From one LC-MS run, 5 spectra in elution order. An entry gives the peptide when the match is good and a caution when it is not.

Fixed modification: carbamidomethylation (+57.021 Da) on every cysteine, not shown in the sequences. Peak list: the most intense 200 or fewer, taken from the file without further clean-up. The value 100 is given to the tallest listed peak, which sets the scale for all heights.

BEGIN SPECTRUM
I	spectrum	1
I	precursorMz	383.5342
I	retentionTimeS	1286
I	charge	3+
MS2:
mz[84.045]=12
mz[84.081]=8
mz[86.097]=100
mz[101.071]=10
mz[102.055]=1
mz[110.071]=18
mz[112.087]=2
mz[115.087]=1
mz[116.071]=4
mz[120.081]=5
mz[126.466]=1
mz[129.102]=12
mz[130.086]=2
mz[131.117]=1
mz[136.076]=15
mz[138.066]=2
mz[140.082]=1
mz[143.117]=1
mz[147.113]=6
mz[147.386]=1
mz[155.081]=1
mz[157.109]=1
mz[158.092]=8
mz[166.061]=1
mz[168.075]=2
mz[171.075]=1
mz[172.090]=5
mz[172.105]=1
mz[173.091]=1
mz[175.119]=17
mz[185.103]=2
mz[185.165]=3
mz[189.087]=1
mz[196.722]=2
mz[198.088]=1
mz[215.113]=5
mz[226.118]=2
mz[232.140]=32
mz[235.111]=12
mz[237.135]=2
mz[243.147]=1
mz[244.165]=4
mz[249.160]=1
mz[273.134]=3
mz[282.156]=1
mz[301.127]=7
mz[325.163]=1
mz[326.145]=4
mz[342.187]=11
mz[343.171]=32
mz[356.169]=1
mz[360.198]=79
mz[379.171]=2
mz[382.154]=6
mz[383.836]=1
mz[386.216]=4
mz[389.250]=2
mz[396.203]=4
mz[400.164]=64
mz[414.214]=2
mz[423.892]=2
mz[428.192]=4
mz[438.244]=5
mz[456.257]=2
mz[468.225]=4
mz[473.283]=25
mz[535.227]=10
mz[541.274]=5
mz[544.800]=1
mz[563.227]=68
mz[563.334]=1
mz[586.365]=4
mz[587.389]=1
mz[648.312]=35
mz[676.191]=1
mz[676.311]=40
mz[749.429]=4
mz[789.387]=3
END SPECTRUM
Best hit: M[Dioxidation]VHYLLQGR [85%]; something unlisted [15%]
Elemental formula: C50H81N15O14S; Monoisotopic mass: 1147.5808 Da; Precursor error: -0.0 ppm
Peak annotations:
175.12: y1
232.14: y2
360.20: y3
473.28: y4
586.37: y5
749.43: y6
400.16: b3
563.23: b4
676.31: b5
789.39: b6
157.11: y1-H2O
158.09: y1-NH3
215.11: y2-NH3
342.19: y3-H2O
343.17: y3-NH3
172.09: y3-NH3++
456.26: y4-NH3
235.11: a2
648.31: a5
237.14: int. VH
273.13: int. HY-CO
301.13: int. HY
414.21: int. HYL
84.05: Q-NH3 immonium
86.10: L/I immonium
101.07: Q immonium
110.07: H immonium
112.09: R-NH3 immonium
136.08: Y immonium

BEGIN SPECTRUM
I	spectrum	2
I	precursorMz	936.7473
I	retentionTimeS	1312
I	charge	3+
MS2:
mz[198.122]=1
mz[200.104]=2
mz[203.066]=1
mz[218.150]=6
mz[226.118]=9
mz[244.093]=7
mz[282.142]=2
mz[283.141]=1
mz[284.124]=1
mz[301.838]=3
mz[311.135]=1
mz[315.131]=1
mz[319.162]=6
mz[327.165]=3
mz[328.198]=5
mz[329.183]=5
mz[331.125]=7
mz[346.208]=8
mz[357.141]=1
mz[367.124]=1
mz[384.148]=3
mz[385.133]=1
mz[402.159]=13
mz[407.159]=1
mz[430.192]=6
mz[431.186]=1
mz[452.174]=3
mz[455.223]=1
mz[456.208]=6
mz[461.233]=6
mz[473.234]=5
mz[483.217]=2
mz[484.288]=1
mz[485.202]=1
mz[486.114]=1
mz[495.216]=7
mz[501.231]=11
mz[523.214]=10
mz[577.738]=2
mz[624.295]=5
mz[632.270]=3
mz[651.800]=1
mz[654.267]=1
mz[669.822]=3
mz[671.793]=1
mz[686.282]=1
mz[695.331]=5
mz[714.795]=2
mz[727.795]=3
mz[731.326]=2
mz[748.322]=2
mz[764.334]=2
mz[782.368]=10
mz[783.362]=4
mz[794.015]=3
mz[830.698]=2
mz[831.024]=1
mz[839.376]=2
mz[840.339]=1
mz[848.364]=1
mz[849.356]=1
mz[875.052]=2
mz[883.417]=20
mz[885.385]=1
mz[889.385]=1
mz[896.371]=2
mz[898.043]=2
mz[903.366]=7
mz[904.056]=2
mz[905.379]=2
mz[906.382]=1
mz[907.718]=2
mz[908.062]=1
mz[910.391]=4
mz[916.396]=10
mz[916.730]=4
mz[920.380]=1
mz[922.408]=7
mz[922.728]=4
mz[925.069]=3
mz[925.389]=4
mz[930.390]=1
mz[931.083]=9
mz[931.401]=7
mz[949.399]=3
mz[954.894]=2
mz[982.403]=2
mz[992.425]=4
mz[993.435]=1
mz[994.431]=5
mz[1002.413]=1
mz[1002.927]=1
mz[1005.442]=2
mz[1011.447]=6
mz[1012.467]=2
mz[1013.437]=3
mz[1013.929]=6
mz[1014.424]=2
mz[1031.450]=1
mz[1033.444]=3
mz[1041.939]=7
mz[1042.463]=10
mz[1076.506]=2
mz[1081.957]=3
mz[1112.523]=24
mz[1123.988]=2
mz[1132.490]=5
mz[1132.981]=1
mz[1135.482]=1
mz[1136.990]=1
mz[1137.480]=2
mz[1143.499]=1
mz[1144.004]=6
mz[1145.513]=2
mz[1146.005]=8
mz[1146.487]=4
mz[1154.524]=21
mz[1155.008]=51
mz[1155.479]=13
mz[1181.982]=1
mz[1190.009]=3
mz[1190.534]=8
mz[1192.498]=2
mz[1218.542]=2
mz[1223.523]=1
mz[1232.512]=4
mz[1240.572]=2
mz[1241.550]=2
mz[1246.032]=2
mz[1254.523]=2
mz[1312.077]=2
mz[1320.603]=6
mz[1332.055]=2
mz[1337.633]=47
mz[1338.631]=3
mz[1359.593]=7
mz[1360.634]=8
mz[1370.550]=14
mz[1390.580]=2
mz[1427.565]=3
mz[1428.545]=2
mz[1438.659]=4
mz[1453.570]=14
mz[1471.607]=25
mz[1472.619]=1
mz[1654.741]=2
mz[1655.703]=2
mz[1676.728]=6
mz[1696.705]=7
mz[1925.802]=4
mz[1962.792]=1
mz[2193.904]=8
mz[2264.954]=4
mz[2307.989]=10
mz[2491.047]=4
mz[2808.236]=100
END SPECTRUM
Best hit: VSDQAPQGPHDSETPQTQTSAYDQAK with a sodium ion in place of a proton (+21.982 Da); the site is not settled [90%]
Peak annotations:
218.15: y2
346.21: y3
461.23: y4
624.30: y5
695.33: y6
782.37: y7
883.42: y8
1112.52: y10
1240.57: y11
1337.63: y12
1438.66: y13
1676.73: y15
896.37: y16++
1013.44: y18++
1041.94: y19++
2307.99: y21
1154.52: y21++
1190.01: y22++
430.19: b4
501.23: b5
783.36: b8
1132.49: b11
1370.55: b13
1471.61: b14
1696.71: b16
1925.80: b18
1013.93: b19++
328.20: y3-H2O
329.18: y3-NH3
994.43: y9-NH3
1223.52: y11-NH3
1320.60: y12-NH3
1033.44: y19-NH3++
2193.90: y20-NH3
1145.51: y21-H2O++
1146.01: y21-NH3++
284.12: b3-H2O
483.22: b5-H2O
1453.57: b14-H2O
727.80: b14-NH3++
840.34: b16-NH3++
954.89: b18-NH3++
1005.44: b19-NH3++
473.23: a5
931.08: parent-NH3+++
198.12: int. PQ-CO
200.10: int. QA
203.07: int. SD
226.12: int. PQ
244.09: int. DQ
283.14: int. PQG
315.13: int. DQA
327.17: int. TPQ
331.13: int. SDQ
402.16: int. SDQA
455.22: int. PQTQ
1014.42: b19++ isotope
1338.63: y12 isotope
1472.62: b14 isotope

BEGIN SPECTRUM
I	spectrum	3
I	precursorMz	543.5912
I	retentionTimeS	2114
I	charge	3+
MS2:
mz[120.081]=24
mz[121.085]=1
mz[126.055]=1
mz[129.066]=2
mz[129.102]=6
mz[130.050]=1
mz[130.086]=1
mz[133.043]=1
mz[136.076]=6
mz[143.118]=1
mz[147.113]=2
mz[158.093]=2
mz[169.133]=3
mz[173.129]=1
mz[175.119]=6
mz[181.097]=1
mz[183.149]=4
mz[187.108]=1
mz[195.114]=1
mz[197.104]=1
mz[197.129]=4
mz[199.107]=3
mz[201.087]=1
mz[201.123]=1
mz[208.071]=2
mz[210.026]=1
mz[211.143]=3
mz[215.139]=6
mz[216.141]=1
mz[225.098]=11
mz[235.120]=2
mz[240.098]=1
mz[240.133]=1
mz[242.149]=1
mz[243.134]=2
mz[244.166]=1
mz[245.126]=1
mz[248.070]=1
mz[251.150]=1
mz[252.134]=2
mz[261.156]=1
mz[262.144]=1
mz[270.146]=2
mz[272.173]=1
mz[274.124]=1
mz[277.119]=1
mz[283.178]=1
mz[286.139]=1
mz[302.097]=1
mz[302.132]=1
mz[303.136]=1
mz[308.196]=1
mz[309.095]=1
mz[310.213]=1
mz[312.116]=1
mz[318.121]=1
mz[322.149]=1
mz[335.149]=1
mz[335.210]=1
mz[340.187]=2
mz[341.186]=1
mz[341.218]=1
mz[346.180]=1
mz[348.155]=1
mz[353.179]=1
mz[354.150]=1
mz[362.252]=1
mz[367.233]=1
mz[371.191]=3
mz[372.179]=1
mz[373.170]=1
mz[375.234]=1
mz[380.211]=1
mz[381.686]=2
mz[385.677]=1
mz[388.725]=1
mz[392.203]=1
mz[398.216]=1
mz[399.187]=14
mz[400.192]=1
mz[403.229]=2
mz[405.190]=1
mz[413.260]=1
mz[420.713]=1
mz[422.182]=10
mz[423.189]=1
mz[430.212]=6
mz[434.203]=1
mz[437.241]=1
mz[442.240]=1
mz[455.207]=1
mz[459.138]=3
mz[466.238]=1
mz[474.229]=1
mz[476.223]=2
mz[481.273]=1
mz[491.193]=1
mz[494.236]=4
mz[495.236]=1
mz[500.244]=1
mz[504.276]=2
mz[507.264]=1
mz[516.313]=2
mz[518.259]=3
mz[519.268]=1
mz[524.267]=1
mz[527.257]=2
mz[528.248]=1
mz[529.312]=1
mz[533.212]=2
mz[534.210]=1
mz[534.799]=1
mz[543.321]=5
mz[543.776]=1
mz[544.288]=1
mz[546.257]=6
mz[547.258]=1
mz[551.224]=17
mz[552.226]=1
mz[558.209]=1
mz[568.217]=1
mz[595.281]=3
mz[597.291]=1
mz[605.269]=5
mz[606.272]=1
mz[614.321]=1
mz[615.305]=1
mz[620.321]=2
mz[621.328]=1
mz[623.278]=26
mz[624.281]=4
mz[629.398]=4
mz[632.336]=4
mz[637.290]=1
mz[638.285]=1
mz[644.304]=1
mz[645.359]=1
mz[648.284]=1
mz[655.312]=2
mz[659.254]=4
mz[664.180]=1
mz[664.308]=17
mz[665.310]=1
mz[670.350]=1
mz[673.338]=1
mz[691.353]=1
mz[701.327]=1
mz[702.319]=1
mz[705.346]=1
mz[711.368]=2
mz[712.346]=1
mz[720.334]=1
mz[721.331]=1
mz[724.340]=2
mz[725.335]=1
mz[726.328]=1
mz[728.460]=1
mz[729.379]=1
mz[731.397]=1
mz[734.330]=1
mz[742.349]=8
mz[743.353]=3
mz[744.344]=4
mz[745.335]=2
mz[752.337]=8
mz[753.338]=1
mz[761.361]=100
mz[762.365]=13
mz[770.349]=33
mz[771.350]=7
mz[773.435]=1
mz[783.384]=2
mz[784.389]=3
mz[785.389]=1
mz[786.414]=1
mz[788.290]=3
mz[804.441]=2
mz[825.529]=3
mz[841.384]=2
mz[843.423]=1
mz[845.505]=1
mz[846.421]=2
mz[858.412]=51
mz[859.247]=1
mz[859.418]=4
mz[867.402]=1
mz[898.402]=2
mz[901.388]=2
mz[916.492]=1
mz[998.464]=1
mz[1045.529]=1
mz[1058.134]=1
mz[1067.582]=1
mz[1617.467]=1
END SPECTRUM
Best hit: SHPTAEFPPLESCR picked at isotope +1 [99%]
Elemental formula: C70H106N20O23S; Monoisotopic mass: 1626.7460 Da
Peak annotations:
175.12: y1
335.15: y2
422.18: y3
551.22: y4
664.31: y5
761.36: y6
858.41: y7
225.10: b2
322.15: b3
494.24: b5
623.28: b6
770.35: b7
385.68: b7++
867.40: b8
434.20: b8++
158.09: y1-NH3
318.12: y2-NH3
533.21: y4-H2O
372.18: y6-H2O++
841.38: y7-NH3
405.19: b4-H2O
476.22: b5-H2O
605.27: b6-H2O
752.34: b7-H2O
197.10: a2
466.24: a5
595.28: a6
742.35: a7
181.10: int. PT-H2O
183.15: int. PL-CO
195.11: int. PP
199.11: int. PT
201.09: int. AE
211.14: int. PL
215.14: int. LE-CO
235.12: int. HP
243.13: int. LE
248.07: int. SC
252.13: int. PTA-H2O
270.15: int. PTA
277.12: int. EF
302.13: int. TAE
308.20: int. PPL
340.19: int. PLE
348.16: int. AEF
399.19: int. PTAE
437.24: int. PPLE
546.26: int. PTAEF
120.08: F immonium
133.04: C(cam) immonium
121.09: F immonium isotope
216.14: int. LE-CO isotope
303.14: int. TAE isotope
400.19: int. PTAE isotope
423.19: y3 isotope
495.24: b5 isotope
534.21: y4-H2O isotope
547.26: int. PTAEF isotope
552.23: y4 isotope
606.27: b6-H2O isotope
624.28: b6 isotope
665.31: y5 isotope
743.35: a7 isotope
753.34: b7-H2O isotope
762.37: y6 isotope
771.35: b7 isotope
859.42: y7 isotope

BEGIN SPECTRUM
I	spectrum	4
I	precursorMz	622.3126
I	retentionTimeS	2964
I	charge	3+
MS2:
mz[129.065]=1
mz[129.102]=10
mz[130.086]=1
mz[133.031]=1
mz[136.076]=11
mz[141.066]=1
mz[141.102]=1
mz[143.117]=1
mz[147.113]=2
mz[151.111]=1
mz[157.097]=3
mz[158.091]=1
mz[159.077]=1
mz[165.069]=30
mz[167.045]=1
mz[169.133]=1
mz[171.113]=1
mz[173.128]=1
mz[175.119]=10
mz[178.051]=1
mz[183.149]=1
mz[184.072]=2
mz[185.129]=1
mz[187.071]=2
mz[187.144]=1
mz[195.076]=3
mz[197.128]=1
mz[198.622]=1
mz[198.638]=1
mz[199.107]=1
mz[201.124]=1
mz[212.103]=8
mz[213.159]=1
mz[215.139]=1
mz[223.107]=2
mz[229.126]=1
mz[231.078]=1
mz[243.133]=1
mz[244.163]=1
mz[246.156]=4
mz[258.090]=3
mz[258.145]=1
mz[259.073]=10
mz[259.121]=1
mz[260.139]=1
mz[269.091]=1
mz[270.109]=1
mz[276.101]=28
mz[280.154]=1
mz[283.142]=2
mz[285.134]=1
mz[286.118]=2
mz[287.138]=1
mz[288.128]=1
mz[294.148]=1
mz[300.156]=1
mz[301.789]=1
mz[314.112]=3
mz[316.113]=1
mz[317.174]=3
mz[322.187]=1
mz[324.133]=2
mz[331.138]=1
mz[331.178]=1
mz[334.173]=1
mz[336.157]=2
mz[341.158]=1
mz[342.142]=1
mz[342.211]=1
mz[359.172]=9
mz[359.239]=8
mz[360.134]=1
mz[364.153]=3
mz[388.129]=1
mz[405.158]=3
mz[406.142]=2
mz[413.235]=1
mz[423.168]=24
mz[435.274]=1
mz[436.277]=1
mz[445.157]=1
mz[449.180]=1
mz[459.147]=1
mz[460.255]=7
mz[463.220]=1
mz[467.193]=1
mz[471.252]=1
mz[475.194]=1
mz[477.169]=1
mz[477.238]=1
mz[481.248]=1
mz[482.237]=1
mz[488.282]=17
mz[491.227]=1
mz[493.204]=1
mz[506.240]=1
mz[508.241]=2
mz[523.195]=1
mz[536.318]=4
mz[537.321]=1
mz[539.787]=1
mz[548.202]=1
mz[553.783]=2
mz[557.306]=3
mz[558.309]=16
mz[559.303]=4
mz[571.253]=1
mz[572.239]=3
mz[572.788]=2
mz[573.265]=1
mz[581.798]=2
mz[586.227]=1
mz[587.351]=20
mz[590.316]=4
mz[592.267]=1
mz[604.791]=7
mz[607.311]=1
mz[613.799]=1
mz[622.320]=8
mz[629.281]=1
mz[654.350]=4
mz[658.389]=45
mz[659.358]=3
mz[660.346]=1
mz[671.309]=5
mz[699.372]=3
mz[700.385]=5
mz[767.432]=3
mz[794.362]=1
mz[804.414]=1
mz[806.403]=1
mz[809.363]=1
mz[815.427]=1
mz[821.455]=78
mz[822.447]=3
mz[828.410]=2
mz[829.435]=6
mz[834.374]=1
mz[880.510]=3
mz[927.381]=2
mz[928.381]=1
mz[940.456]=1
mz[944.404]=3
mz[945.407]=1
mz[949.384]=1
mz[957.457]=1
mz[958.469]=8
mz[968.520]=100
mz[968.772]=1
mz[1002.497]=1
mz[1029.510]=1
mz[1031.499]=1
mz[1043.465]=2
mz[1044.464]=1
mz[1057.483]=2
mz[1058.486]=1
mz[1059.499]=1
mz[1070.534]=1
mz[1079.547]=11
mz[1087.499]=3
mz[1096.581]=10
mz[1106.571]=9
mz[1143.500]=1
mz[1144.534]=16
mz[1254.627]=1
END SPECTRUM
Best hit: none found

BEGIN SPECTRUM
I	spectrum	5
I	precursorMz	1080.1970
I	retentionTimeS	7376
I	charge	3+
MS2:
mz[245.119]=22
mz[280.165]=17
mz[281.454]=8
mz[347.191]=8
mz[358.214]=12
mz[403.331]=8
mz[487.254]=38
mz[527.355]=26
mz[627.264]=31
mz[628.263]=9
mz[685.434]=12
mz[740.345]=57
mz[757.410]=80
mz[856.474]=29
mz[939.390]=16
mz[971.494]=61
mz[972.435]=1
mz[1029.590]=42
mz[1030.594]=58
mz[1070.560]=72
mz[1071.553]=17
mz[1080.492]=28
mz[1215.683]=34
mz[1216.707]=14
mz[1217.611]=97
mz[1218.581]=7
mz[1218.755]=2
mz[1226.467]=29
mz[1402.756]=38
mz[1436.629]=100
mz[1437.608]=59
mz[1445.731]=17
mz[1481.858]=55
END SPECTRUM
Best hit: DLHAN[Deamidated]STQAGDDPLPFIEVFVDVPLAEAEK [40%]; DLHANSTQ[Deamidated]AGDDPLPFIEVFVDVPLAEAEK [15%]; something unlisted [45%]
Peak annotations for the first candidate:
347.19: y3
757.41: y7
856.47: y8
971.49: y9
1070.56: y10
1445.73: y13
1226.47: b12
1436.63: b14
358.21: int. LPF
487.25: int. PFIE

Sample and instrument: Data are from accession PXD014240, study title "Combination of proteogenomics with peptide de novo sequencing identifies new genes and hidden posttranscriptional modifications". The sample comes from Sordaria macrospora. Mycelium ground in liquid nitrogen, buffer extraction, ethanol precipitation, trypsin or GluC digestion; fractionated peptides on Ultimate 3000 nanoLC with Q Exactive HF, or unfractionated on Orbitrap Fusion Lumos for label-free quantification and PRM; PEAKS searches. Digestion: trypsin.